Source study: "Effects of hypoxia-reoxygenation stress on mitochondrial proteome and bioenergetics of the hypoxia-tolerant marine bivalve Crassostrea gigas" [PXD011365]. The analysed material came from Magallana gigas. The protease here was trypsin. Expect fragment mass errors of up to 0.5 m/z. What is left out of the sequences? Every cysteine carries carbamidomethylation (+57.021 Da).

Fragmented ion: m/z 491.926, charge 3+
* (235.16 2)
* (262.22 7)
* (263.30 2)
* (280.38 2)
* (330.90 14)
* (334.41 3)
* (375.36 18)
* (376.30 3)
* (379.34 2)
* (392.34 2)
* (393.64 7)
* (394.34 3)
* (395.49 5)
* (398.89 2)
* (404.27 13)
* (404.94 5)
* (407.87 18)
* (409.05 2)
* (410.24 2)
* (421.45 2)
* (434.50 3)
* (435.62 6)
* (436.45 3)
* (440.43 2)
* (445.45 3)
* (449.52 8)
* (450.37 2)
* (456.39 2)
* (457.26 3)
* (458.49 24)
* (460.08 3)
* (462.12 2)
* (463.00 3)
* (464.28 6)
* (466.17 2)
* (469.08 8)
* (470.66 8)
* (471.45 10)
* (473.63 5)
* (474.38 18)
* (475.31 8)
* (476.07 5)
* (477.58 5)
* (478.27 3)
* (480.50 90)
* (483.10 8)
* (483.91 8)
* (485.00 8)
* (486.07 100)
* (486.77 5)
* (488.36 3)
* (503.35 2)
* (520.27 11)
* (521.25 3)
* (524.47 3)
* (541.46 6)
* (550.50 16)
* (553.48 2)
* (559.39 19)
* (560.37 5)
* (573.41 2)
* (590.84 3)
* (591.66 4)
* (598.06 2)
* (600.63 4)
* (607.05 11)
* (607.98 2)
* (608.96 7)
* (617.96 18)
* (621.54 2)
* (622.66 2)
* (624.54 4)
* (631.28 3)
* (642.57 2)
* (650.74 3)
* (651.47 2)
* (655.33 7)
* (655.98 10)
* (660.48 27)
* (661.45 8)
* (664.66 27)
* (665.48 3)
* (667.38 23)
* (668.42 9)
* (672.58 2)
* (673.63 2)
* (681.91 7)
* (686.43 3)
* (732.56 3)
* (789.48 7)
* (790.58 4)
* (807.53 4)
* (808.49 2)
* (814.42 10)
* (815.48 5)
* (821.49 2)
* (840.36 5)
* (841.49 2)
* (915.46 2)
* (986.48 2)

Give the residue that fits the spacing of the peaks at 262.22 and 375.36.
That is a gap of 113.14, so it matches leucine or isoleucine (L/I) (residue mass 113.08).

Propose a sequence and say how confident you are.
1. KFDEFFTALLDK, 99%

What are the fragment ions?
[(262.22, "y2+ +DK"), (375.36, "y3+ +L"), (488.36, "y4+ +L"), (559.39, "y5+ +A"), (660.48, "y6+ +T"), (330.90, "y6++"), (807.53, "y7+ +F"), (404.27, "y7++"), (520.27, "b4+"), (667.38, "b5+ +F"), (814.42, "b6+ +F"), (407.87, "b6++"), (915.46, "b7+ +T"), (458.49, "b7++"), (986.48, "b8+ +A"), (550.50, "b9++ +L"), (607.05, "b10++ +L"), (664.66, "b11++ or y11-H2O++"), (486.07, "prec-H2O+++"), (376.30, "y3+ M+1"), (521.25, "b4+ M+1"), (560.37, "y5+ M+1"), (661.45, "y6+ M+1"), (668.42, "b5+ M+1"), (808.49, "y7+ M+1"), (815.48, "b6+ M+1")]

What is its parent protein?
Glypican-6 (A0A8W8ILY6), residues 108 to 119 (not unique: other genes encoding it, 2).